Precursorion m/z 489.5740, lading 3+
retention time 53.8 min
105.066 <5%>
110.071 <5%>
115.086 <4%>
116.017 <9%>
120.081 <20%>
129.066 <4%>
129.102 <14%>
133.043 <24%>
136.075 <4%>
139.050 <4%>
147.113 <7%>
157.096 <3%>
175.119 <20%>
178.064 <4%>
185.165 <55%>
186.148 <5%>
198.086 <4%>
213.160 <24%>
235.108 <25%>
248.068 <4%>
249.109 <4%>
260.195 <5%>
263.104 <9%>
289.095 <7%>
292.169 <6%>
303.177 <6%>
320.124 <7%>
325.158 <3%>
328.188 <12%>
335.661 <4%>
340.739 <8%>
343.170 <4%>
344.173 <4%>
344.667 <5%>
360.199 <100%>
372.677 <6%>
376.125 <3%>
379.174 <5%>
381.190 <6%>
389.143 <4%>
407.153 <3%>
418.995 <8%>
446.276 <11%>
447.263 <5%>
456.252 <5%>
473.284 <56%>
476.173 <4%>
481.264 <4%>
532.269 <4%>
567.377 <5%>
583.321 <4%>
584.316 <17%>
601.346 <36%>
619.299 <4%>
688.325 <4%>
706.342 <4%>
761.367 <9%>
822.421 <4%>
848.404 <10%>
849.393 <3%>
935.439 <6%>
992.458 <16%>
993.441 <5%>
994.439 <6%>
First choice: IVDFGSSC(+57.02)QLGQR (99%)
Modifications: carbamidomethylation on C8; Elemental formula: C61H99N19O21S; Calculated mass: 1465.6984 Da; Mass error: +1.2 ppm; Intensity explained: 74%; Cleavages seen: 11 of 12; Observed mass: 1465.700 Da; Residues the ladder does not order: I1-V2
Labelled peaks:
120.081 → imm(F)
133.043 → imm(C(cam))
175.119 → y1
185.165 → a2
213.160 → b2
235.108 → internal DF-CO
248.068 → internal SC(+57.02)
263.104 → internal DF
289.095 → internal C(+57.02)Q
303.177 → y2
320.124 → internal DFG
328.188 → b3
343.170 → y3-NH3
360.199 → y3
372.677 → y6-NH3++
381.190 → y6++
407.153 → internal DFGS
456.252 → y4-NH3
473.284 → y4
532.269 → b5
584.316 → y5-NH3
601.346 → y5
688.325 → b7-H2O
706.342 → b7
761.367 → y6
848.404 → y7
935.439 → y8
992.458 → y9
994.439 → b9

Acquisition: In terms of species, the sample is from Homo sapiens. Recorded for this sample: strain: U2OS; extract: His10-SUMO-2 conjugate purification (denaturing). Protease for the digest: trypsin. For these spectra the fragmentation method was HCD.